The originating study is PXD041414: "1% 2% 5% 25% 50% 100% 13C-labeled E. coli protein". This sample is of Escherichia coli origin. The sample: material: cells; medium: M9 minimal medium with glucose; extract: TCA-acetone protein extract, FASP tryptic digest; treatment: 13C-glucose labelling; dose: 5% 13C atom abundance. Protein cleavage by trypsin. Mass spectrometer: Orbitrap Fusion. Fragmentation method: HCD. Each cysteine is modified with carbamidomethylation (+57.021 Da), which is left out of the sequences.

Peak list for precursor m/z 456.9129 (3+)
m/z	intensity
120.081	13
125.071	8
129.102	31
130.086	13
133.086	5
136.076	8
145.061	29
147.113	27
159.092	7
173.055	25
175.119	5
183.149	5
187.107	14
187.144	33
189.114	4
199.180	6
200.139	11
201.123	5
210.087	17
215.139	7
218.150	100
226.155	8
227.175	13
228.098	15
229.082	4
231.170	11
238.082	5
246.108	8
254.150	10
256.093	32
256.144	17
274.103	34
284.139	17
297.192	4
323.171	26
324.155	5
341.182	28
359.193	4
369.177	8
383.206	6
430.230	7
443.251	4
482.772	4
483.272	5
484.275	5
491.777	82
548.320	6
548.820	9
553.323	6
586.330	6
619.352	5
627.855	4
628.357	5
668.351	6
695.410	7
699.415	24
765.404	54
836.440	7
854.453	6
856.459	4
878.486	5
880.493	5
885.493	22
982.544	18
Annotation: 218.150: y2 | 491.777: y8 2+ | 765.404: int PWLRPD | 274.103: b3 | 187.144: int TL-CO | 256.093: b3-H2O | 129.102: y1-H2O | 145.061: a2 | 147.113: y1 | 173.055: b2 | 699.415: y6 | 885.493: y7 | 982.544: y8 | 256.144: int PW-CO | 284.139: int PW | 130.086: y1-NH3 | 200.139: y2-H2O | 369.177: b4-H2O | 246.108: a3 | 215.139: int TL | 430.230: y4 | 159.092: W immonium | 548.320: y9 2+ | 586.330: y5 | 553.323: int PWLR | 201.123: y2-NH3 | 483.272: y8-H2O 2+ isotope | 443.251: y7 2+ | 482.772: y8-H2O 2+
Ranked matches: {"N[Deamidated]GTLPWLRPDAK": "98%"}
Intensity explained: 69%
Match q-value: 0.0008
Source protein: S-adenosylmethionine synthase (metK, P0A819)
Location: 155-166
Precursor neutral mass: 1367.717 Da
Order not shown by the fragments: N1-G2, P9-D10